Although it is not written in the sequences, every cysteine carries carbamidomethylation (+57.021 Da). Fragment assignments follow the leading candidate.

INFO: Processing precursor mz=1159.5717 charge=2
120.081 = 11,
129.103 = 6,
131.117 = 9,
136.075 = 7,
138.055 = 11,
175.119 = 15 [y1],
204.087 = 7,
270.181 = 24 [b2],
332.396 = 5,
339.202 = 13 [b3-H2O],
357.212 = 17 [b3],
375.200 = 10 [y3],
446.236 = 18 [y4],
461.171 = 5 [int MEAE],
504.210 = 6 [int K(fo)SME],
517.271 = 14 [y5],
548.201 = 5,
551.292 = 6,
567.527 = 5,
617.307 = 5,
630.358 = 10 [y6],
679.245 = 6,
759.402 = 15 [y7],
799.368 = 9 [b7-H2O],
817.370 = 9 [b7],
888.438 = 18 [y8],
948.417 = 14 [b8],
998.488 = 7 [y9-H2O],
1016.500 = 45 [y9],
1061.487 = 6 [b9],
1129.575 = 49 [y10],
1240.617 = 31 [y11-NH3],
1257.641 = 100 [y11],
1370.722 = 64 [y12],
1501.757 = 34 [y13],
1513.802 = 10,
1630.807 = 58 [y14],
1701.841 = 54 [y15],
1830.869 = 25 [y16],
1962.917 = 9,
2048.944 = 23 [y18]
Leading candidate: LK(fo)SMEAEMIQLQEELAAAER
Reliability: 90%
Mods: formylation on K2 | Formula: C97H164N26O35S2 | Calculated monoisotopic mass: 2317.1294 Da | Backbone bonds with an ion: 17 of 19 | Taxon: Homo sapiens | Precursor neutral mass: 2317.129 Da | Order not fixed by the main ion series: L1-K2, A18-E19

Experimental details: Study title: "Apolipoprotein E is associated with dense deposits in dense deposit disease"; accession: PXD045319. Origin (species): Homo sapiens. Conditions of this sample: material: laser-microdissected glomeruli (FFPE kidney biopsy). The proteins had been digested by trypsin.